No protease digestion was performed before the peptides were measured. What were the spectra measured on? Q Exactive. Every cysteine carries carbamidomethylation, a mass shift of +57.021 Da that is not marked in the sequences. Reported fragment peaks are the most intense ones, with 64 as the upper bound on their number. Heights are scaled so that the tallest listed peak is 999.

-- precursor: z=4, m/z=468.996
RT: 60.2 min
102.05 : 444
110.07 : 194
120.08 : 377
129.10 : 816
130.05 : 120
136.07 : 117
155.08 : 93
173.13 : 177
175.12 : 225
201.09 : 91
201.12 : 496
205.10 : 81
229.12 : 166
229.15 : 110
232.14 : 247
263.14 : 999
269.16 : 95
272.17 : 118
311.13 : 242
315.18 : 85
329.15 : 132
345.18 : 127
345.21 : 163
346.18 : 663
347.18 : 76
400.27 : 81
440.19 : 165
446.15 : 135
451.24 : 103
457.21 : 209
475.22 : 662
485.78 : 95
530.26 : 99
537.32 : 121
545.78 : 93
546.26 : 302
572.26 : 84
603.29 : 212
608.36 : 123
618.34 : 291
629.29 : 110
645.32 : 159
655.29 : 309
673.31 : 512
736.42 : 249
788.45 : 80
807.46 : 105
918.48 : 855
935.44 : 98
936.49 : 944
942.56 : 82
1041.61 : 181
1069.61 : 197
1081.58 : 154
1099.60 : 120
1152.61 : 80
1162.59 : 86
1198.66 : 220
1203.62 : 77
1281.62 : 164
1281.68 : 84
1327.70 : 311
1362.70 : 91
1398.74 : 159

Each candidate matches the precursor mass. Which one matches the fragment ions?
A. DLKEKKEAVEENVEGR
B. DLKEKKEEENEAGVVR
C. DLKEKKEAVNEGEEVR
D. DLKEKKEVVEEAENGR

DLKEKKEVVEEAENGR (D). Tally of matched b and y ions: 4 for A, 2 for B, 3 for C and 11 for D.

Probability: 0.99
Matched peaks: 102.05 = imm(E), 175.12 = y1+, 201.12 = a2+, 229.12 = b2+, 232.14 = y2+, 329.15 = y3-NH3+, 346.18 = y3+, 457.21 = y4-H2O+, 475.22 = y4+, 485.78 = b8++, 546.26 = y5+, 1069.61 = b9+, 1198.66 = b10+, 1327.70 = b11+, 1398.74 = b12+